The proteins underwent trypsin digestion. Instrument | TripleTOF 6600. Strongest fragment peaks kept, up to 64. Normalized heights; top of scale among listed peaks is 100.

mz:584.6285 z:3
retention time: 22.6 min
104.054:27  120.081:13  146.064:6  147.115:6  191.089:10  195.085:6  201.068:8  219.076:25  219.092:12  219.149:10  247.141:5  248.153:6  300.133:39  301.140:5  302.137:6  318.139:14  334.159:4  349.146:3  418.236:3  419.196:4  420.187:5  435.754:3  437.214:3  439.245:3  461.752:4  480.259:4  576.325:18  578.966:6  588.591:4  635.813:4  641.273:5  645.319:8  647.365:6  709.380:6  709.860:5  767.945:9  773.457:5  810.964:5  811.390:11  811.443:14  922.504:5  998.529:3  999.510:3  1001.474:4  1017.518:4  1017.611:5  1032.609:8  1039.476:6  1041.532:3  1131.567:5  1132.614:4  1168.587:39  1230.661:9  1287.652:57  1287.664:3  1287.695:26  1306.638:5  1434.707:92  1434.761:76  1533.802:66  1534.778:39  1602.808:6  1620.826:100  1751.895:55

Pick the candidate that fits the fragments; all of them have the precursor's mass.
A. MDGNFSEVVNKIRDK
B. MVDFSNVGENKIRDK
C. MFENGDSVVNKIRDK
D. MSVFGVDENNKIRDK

Result: D, MSVFGVDENNKIRDK.

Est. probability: 0.99
Fragment assignments: imm. M = 104.054, imm. F = 120.081, y1 = 147.115, b2-H2O = 201.068, b2 = 219.076, internal VF-CO = 219.149, internal VF = 247.141, b3-H2O = 300.133, y3 = 418.236, y11-NH3^2 = 635.813, y6 = 773.457, y8-H2O = 998.529, y8-NH3 = 999.510, y9 = 1131.567, y10 = 1230.661, y11 = 1287.664, y12 = 1434.707, y13 = 1533.802, y14-H2O = 1602.808, y14 = 1620.826